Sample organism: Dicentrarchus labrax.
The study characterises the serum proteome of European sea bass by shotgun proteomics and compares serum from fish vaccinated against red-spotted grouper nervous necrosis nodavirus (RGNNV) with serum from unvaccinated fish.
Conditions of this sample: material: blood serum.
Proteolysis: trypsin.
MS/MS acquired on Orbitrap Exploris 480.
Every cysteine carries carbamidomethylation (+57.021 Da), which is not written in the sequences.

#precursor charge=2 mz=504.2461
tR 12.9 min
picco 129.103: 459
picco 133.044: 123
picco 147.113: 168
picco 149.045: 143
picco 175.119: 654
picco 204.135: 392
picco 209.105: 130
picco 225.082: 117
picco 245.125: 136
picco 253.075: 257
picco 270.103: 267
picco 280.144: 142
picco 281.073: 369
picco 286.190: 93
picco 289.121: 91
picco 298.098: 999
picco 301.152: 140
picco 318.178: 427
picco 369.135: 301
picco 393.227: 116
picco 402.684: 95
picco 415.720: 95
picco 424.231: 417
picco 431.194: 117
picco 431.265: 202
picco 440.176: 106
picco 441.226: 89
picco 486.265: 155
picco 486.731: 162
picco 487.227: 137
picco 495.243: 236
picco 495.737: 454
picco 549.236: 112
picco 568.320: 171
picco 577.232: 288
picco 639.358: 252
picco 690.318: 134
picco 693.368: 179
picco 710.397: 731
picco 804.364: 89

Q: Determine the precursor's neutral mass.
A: The value is 1006.478 Da, the product of (m/z − 1.00728) and 2.

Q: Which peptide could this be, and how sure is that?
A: CHAAHLNGK (near certain)

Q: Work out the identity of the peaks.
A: 298.098 = b_2+, 710.397 = y_7+, 129.103 = y_1-H2O+, 495.737 = precursor-NH3++, 318.178 = y_3+, 424.231 = y_8++, 204.135 = y_2+, 369.135 = b_3+, 577.232 = b_5+, 270.103 = a_2+, 639.358 = y_6+, 495.243 = precursor-H2O++, 431.265 = y_4+, 693.368 = y_7-NH3+, 568.320 = y_5+, 147.113 = y_1+, 280.144 = int HAA, 301.152 = y_3-NH3+, 690.318 = b_6+, 209.105 = int HA, 133.044 = a_1+, 431.194 = b_8++, 393.227 = int AAHL, 549.236 = a_5+, 440.176 = b_4+, 402.684 = b_7++, 415.720 = y_8-NH3++, 289.121 = b_5++, 804.364 = b_7+

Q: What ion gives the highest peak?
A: What appears at m/z 298.098 is b_2+, namely the first 2 residues (CH), charge 1+.

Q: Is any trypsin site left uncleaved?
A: The peptide contains none.